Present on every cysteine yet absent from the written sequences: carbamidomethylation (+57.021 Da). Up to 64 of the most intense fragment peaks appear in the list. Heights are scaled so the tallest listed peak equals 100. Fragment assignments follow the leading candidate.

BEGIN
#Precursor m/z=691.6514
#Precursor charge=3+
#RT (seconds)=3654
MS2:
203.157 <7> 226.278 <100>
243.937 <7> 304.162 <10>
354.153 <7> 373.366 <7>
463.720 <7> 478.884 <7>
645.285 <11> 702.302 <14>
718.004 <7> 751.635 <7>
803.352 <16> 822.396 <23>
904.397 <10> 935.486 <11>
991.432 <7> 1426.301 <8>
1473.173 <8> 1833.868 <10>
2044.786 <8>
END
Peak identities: 304.162 (y2+), 645.285 (y5+), 702.302 (y6+), 803.352 (y7+), 904.397 (y8+), 991.432 (y9+), 822.396 (b7+), 935.486 (b8+)
Call: LHALEEEIM(+15.99)STTGPEDER
Confidence: 90%
Elemental formula: C85H137N23O35S | Monoisotopic mass: 2071.9368 Da | Precursor mass error: -2.1 ppm | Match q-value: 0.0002 | Protein: ABC transporter domain-containing protein (CHLRE_11g467781v5, A0A2K3D802) | Protein's organism: Chlamydomonas reinhardtii

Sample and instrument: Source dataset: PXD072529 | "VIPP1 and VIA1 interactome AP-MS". Species listed for the study: Synechocystis sp. PCC 6803 and Chlamydomonas reinhardtii. Sample conditions: extract: co-immunoprecipitation eluate, in-gel trypsin digest. Proteolytic enzyme: trypsin. Spectra were acquired by HCD fragmentation.